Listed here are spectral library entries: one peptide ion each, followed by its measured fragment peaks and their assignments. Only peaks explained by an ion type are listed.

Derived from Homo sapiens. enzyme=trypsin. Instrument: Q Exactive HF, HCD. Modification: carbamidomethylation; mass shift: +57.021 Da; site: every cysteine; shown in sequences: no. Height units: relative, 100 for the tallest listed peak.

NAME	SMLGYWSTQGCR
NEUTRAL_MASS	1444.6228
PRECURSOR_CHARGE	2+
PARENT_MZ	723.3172
|Peak m/z|norm. int.|label|
|---|---|---|
|136.076|81|imm. Y|
|159.092|43|imm. W|
|175.119|66|y(1)|
|191.085|61|a(2)|
|219.080|59|b(2)|
|314.148|29|b(3)-H2O|
|392.172|20|y(3)|
|520.233|18|y(4)|
|621.276|23|y(5)|
|708.307|83|y(6)|
|894.386|100|y(7)|
|1057.448|23|y(8)|
|1114.477|84|y(9)|
|1227.561|25|y(10)|
How sure: 0.99